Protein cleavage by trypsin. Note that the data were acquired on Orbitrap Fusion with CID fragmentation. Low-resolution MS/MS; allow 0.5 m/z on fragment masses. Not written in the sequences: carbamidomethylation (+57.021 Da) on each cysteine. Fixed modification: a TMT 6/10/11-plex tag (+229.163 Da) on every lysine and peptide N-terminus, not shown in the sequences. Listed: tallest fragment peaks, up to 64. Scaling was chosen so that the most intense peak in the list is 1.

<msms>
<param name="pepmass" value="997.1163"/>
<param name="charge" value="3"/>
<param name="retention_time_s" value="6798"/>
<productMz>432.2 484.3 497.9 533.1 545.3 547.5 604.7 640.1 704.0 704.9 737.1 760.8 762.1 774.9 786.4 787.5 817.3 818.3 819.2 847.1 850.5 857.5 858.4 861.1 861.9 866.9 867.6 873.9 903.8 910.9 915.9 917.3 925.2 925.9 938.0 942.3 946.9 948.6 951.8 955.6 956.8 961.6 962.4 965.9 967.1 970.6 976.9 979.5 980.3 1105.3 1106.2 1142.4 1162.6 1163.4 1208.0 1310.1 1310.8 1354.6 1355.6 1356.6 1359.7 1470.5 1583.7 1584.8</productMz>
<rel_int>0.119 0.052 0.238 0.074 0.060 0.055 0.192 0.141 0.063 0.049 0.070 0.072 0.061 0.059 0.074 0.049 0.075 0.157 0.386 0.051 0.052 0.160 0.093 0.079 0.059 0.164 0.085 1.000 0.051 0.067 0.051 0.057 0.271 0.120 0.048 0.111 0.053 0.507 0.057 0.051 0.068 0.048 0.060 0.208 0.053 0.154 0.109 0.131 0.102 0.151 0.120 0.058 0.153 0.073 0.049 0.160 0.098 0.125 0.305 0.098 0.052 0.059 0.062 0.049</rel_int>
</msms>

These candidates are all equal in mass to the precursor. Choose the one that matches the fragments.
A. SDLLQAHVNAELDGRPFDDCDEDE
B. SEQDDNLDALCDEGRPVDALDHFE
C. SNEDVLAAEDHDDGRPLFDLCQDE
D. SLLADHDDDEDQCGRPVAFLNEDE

Best fit: A
Totals of matched b and y ions: 17 for A, 3 for B, 6 for C and 3 for D.

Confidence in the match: 99%
Annotation:
432.2,b2
497.9,b7^2
545.3,b3
547.5,b8^2
604.7,b9^2
640.1,b10^2
786.4,b5
787.5,b5 M+1
818.3,b13^2
847.1,b14^2
857.5,b6
858.4,b6 M+1
866.9,b21^3
915.9,b15-H2O^2
925.2,b15^2
948.6,y16^2 or b23^3
1162.6,b19^2
1354.6,y11
1355.6,b22-H2O^2 or b22-NH3^2